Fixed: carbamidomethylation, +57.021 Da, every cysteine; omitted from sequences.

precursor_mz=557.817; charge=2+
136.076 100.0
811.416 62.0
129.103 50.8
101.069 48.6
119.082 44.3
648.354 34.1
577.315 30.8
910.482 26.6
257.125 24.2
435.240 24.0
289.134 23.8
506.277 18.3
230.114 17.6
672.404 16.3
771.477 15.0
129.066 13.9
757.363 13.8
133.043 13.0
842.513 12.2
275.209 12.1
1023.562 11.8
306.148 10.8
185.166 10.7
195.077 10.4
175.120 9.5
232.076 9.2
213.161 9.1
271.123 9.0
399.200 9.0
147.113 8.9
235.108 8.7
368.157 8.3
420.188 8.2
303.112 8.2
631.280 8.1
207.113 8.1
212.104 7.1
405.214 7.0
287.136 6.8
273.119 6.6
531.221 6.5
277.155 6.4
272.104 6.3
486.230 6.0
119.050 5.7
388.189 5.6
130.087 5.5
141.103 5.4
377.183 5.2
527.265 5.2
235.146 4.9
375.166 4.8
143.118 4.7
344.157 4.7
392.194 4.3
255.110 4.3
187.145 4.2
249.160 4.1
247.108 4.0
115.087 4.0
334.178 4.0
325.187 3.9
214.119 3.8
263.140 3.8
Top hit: TQNTPQGLKK, good
Mods: none
Explained intensity: 14%
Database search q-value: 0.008
Source protein: Formate--tetrahydrofolate ligase (fhs, A0AA87TF99)
Position in protein: 150-159
Precursor neutral mass: 1113.619 Da
Ion assignments: y1-H2O = 129.103, y1-NH3 = 130.087, y1 = 147.113, b2-H2O = 212.104, b2 = 230.114, y2 = 275.209, b3 = 344.157, y7 = 771.477
Likely also present: TQGAQYLVYAAACKK (3+), giving b3 = 287.136, y3 = 435.240, b5 = 486.230, y4 = 506.277, y5 = 577.315, y6 = 648.354, y7 = 811.416, y8 = 910.482, y9 = 1023.562

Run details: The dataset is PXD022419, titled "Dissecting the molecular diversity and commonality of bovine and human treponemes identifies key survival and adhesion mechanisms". The peptides come from proteins digested with trypsin. The spectra were recorded on Q Exactive.